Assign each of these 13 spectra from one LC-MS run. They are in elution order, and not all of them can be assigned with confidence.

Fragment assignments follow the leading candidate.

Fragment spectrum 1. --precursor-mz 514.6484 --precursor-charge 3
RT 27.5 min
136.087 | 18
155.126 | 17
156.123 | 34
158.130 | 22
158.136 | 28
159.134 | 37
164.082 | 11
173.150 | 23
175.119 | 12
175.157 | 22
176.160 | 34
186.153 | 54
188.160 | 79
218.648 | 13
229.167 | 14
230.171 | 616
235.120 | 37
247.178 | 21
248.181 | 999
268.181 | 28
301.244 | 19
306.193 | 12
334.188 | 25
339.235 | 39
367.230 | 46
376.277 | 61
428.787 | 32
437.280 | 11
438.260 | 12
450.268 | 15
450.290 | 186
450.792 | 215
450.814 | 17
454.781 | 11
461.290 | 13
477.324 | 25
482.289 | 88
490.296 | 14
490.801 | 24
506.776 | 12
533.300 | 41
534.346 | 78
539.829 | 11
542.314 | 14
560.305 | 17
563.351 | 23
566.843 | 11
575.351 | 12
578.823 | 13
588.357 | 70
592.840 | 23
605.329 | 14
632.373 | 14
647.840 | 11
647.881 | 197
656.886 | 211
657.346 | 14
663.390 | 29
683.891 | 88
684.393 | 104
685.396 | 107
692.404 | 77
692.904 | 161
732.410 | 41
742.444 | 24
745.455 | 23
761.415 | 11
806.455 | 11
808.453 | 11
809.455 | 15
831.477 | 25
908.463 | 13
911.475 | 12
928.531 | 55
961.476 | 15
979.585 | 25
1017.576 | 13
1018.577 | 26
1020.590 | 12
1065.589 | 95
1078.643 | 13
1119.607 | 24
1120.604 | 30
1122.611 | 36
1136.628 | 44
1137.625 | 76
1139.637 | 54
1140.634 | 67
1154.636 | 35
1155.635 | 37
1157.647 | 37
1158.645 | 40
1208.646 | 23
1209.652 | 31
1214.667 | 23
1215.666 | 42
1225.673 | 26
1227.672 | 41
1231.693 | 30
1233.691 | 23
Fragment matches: no assignments
Best match: unknown

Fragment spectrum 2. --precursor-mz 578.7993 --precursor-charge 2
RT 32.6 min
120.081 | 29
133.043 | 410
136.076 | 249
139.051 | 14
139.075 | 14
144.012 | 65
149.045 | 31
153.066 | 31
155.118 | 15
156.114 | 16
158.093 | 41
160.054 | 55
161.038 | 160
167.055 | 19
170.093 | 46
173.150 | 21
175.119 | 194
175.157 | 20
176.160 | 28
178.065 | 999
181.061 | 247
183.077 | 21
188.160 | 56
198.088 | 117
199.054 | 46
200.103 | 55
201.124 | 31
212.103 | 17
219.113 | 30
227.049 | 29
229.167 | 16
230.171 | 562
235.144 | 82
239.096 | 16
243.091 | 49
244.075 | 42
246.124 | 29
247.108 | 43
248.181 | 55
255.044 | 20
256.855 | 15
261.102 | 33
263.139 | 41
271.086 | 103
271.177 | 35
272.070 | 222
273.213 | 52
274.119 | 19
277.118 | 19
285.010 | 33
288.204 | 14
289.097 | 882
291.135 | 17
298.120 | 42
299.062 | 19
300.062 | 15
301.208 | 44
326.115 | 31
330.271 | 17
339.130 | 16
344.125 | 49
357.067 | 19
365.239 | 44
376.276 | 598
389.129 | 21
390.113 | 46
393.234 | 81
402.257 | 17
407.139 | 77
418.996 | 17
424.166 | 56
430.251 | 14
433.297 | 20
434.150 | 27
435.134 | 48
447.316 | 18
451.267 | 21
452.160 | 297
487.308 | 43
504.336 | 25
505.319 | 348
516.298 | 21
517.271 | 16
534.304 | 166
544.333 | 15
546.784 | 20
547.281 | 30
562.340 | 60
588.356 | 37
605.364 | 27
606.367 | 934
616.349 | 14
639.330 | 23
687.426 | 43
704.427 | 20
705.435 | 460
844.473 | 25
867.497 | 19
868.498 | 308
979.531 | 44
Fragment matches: no assignments
Best match: no reliable match

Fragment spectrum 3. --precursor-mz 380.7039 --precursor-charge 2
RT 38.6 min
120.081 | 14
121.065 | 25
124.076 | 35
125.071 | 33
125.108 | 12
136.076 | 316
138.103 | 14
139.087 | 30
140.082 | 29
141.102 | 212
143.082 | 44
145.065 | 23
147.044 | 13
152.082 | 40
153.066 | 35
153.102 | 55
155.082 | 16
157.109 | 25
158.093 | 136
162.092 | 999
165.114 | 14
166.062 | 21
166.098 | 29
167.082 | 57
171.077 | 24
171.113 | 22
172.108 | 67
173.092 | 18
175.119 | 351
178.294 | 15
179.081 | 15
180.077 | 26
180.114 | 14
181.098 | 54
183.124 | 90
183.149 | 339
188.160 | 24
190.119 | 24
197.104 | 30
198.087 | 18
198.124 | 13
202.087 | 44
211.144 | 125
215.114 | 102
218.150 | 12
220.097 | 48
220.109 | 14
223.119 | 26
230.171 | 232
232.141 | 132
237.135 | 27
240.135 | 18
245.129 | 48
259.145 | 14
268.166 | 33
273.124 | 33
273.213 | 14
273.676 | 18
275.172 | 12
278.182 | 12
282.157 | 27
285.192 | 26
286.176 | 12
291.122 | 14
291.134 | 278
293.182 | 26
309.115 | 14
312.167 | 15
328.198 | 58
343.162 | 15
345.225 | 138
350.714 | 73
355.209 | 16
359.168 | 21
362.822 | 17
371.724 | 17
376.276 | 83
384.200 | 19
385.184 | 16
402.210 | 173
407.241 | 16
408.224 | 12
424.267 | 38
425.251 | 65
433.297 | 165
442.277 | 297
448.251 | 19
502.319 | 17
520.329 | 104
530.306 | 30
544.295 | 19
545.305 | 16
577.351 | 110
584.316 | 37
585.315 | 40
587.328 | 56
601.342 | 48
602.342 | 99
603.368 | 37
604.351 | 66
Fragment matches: no assignments
Best match: unknown

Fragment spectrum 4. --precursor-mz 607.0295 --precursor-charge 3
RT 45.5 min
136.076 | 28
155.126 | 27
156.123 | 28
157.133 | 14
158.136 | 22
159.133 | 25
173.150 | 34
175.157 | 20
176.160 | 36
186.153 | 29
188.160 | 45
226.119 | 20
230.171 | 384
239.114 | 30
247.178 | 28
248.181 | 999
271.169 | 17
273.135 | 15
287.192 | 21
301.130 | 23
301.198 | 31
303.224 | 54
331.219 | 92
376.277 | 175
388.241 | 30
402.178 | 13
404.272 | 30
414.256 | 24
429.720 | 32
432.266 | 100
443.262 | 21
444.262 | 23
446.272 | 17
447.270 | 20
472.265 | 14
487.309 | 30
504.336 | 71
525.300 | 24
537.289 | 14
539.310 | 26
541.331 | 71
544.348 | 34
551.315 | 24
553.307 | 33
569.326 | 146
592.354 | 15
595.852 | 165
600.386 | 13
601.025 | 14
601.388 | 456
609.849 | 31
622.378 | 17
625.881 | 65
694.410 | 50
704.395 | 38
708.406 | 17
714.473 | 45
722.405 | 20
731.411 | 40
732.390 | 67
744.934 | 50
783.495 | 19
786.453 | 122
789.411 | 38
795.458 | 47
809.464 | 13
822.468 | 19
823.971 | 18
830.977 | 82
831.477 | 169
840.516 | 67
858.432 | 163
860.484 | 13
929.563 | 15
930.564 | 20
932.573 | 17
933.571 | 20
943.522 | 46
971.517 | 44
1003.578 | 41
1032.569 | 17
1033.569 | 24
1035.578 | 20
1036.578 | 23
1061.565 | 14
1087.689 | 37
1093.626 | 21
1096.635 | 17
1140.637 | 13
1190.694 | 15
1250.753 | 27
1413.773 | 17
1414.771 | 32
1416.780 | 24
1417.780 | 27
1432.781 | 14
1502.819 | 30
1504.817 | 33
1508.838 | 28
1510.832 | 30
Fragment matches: no assignments
Best match: no reliable match

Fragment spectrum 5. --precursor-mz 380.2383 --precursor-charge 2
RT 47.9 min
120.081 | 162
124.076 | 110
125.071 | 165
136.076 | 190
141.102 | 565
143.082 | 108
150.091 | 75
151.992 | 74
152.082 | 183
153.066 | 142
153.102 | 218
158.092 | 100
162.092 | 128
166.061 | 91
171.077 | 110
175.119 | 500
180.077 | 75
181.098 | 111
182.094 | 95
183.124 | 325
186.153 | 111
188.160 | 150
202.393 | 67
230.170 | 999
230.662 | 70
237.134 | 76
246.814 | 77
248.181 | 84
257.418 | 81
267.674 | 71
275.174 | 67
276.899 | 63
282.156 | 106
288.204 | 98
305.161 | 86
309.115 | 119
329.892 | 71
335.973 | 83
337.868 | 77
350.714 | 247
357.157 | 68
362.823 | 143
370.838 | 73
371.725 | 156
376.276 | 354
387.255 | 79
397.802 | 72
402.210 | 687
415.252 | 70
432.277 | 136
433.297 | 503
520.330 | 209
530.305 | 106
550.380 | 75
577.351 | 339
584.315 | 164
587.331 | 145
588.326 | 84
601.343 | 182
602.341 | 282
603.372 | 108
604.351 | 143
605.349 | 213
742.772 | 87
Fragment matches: no assignments
Best match: no reliable match

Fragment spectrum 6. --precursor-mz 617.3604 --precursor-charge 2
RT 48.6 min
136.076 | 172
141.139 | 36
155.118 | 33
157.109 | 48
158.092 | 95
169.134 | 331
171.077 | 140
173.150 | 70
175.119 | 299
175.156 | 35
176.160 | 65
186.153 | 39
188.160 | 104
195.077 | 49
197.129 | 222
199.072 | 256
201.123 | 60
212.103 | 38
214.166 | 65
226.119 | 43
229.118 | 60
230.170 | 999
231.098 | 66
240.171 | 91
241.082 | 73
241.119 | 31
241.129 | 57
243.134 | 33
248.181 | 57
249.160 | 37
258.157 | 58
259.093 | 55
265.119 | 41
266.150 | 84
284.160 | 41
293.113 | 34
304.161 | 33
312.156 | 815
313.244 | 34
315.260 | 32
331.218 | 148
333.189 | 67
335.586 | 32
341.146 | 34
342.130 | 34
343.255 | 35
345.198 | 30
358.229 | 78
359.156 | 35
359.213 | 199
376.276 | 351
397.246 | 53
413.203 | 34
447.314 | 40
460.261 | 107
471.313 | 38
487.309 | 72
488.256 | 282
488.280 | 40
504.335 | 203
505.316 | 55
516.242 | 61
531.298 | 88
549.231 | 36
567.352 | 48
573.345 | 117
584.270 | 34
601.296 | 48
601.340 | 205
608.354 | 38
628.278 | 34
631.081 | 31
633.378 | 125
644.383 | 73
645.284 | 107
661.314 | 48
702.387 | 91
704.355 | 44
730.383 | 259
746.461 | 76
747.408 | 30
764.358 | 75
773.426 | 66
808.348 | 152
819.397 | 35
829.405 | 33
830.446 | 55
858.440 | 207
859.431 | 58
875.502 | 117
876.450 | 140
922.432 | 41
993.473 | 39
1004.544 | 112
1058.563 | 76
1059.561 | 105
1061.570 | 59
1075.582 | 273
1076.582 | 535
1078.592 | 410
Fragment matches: no assignments
Best match: not identified

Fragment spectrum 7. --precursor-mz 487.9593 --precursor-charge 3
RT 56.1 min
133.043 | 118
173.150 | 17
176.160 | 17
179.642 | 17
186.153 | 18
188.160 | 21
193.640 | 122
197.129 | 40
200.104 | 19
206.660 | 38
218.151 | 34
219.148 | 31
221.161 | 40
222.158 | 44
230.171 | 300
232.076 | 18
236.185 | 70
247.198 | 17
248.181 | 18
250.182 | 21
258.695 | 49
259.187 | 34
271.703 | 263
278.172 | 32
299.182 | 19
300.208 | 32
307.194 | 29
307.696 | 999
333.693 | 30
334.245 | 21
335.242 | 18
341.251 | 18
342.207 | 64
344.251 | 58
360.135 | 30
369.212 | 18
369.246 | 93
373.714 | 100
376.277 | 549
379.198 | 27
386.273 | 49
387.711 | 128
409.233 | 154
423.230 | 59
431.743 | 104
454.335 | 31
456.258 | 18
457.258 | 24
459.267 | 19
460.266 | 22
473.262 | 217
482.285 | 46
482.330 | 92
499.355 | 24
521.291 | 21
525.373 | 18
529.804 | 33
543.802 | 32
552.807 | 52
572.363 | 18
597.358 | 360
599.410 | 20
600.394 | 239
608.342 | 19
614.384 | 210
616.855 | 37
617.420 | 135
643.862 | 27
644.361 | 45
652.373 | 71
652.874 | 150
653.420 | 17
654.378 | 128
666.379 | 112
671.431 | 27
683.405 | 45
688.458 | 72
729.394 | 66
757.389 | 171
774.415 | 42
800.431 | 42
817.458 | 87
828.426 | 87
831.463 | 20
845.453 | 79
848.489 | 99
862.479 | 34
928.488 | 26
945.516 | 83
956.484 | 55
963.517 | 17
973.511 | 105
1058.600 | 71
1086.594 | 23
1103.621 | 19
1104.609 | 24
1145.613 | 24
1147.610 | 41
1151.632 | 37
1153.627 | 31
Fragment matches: no assignments
Best match: unidentified

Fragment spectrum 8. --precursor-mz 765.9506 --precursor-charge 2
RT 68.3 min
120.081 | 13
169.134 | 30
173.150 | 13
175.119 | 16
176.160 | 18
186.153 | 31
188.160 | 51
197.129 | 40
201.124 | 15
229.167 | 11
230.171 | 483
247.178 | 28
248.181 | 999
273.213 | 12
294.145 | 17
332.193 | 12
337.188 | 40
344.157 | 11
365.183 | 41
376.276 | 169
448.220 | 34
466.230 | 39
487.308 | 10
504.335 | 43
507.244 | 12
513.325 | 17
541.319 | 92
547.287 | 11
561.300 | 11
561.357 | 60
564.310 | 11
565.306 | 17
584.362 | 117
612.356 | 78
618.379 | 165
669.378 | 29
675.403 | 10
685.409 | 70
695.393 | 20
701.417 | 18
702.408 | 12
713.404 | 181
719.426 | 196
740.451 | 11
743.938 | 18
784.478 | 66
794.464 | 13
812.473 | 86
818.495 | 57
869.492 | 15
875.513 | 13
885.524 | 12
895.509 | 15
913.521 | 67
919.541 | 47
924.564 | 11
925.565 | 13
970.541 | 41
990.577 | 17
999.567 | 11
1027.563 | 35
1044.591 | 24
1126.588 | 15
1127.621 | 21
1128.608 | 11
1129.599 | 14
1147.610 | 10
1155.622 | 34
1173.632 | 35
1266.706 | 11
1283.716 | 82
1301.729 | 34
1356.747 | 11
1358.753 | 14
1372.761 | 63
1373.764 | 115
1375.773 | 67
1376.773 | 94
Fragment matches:
376.276 → y1
504.335 → y3
561.357 → y4
584.362 → b4
869.492 → b7
970.541 → b8
1027.563 → b9
1155.622 → b11
487.308 → y3-17
999.567 → a9
1127.621 → a11
230.171 → intact tag
Best match: [+229.1629]-VPGTGLDTGAGK[+229.1629] - 55% or something unlisted - 45%

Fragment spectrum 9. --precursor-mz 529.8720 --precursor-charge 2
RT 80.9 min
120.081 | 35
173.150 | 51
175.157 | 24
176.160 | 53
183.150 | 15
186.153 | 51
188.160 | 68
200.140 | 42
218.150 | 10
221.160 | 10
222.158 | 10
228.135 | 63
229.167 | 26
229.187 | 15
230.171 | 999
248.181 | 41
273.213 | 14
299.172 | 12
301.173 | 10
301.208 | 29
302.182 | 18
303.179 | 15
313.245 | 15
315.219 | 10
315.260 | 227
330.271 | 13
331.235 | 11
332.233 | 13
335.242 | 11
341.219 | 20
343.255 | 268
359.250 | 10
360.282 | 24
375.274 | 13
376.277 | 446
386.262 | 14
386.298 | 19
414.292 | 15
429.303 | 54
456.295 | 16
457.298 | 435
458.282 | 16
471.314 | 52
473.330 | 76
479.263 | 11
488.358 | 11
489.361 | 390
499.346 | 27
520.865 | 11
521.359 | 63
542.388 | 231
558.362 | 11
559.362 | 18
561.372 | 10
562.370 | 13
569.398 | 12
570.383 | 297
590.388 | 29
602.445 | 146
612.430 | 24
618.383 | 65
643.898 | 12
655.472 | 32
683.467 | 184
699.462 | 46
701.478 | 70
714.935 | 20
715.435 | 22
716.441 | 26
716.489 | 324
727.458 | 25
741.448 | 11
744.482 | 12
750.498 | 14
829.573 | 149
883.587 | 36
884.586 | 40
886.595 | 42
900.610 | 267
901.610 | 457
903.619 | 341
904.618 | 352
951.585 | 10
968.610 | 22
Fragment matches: no assignments
Best match: no peptide assigned

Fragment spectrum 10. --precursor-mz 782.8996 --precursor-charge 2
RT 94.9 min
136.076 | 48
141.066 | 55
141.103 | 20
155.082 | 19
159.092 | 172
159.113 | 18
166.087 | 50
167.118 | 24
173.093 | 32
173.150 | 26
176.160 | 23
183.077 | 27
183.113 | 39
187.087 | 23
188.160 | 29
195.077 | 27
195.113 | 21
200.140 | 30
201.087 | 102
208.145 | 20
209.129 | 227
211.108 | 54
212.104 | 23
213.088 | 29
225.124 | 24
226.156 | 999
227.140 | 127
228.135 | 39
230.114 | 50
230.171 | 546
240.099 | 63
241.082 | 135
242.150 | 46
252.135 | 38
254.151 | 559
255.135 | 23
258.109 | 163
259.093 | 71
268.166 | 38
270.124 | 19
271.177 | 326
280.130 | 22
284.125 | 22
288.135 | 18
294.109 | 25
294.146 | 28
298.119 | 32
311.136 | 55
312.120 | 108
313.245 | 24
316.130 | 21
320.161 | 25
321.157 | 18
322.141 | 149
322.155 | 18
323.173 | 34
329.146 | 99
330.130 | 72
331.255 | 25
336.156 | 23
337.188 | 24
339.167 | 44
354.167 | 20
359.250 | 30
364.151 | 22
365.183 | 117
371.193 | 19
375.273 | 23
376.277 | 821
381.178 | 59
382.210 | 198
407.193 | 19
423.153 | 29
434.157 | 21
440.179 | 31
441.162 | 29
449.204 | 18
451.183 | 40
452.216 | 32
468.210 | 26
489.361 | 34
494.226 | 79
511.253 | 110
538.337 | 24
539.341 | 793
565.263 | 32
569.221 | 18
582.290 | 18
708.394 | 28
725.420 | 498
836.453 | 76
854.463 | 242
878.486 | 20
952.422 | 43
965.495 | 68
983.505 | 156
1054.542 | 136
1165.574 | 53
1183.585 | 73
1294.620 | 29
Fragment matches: no assignments
Best match: not identified

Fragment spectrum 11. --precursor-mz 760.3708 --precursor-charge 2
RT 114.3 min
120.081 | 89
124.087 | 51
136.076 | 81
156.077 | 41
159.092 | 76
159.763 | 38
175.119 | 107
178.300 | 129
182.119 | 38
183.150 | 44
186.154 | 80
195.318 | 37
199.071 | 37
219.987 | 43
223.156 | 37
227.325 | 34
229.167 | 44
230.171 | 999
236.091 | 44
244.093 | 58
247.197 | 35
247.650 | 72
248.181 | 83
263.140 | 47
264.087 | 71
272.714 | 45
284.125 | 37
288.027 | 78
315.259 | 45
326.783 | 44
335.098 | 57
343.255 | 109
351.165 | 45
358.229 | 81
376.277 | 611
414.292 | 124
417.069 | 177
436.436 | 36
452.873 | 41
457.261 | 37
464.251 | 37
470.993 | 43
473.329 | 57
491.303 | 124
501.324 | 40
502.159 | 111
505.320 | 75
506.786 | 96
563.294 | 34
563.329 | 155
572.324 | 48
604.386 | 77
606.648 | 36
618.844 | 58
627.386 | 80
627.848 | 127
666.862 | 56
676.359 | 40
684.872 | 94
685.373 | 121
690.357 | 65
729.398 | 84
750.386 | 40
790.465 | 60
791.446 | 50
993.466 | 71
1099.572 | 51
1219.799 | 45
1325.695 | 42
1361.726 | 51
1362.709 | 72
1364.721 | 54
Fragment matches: no assignments
Best match: not identified

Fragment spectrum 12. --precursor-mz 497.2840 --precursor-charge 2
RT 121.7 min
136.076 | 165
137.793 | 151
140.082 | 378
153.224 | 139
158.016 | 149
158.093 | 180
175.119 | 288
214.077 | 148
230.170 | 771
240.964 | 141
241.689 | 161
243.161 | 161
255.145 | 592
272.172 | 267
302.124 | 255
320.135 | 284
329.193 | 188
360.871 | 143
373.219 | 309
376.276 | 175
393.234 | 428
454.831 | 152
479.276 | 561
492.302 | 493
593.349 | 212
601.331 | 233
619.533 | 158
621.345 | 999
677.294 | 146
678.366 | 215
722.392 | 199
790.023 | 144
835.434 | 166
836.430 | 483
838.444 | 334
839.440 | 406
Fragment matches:
175.119 → y1
272.172 → y2
329.193 → y3
722.392 → b6
158.093 → y1-17
255.145 → y2-17
Best match: [+42.0106]-QPQRLGPR - 40% or something unlisted - 60%

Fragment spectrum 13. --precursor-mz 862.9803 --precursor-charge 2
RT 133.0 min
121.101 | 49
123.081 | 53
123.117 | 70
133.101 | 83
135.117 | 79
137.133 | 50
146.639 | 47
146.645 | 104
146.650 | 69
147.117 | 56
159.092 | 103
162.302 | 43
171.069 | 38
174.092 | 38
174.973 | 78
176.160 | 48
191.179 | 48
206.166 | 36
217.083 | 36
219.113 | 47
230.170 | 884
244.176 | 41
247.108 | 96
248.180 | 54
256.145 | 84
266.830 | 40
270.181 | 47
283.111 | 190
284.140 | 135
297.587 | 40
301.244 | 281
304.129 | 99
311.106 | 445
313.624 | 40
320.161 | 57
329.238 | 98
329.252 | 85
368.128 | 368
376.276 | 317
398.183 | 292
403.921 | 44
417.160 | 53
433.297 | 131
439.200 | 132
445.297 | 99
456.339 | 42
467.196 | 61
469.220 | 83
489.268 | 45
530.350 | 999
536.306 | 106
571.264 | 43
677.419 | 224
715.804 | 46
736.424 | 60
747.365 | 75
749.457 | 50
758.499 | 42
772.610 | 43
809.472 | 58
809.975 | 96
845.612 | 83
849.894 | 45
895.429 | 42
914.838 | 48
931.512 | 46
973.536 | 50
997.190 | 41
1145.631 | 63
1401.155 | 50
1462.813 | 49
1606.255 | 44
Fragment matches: no assignments
Best match: unknown

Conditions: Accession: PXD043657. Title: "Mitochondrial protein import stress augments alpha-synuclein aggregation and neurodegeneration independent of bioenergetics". Material from Mus musculus was analysed. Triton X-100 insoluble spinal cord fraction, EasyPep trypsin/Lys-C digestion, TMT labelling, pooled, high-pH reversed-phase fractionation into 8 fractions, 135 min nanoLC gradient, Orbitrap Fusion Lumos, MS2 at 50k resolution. Sample conditions: material: spinal cord, Triton X-100 insoluble fraction; extract: 0.5% Triton X-100 insoluble fraction. Digestion was done with trypsin. Instrument for these spectra: Orbitrap Fusion Lumos.